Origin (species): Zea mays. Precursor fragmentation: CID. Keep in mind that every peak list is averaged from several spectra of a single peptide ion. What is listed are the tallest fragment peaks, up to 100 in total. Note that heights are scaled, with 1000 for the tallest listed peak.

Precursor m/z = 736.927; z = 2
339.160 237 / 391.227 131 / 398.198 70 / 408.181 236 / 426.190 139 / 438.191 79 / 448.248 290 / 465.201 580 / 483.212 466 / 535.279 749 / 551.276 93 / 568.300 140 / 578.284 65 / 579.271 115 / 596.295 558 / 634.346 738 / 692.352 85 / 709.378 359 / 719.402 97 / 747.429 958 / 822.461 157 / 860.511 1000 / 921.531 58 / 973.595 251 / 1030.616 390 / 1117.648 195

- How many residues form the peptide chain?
  It has 14 residues.

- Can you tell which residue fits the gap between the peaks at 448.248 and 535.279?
  The match is serine (S): gap 87.031, residue mass 87.032.

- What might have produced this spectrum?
  QLNSGLLLVSGPFK, very strong, 99%

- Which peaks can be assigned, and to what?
  391.227 = y3 +PFK, 448.248 = y4 +G, 535.279 = y5 +S, 634.346 = y6 +V, 747.429 = y7 +L, 860.511 = y8 +L, 973.595 = y9 +L, 1030.616 = y10 +G, 1117.648 = y11 +S, 339.160 = b3-NH3, 426.190 = b4-NH3, 483.212 = b5-NH3, 596.295 = b6-NH3, 709.378 = b7-NH3, 822.461 = b8-NH3, 921.531 = b9-NH3

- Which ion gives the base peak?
  At m/z 860.511: y8, corresponding to the last 8 residues (LLVSGPFK), charge 1+.

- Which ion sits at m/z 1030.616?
  m/z 1030.616 represents y10, namely the last 10 residues (GLLLVSGPFK), charge 1+.

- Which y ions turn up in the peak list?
  y3, y4, y5, y6, y7, y8, y9, y10 and y11.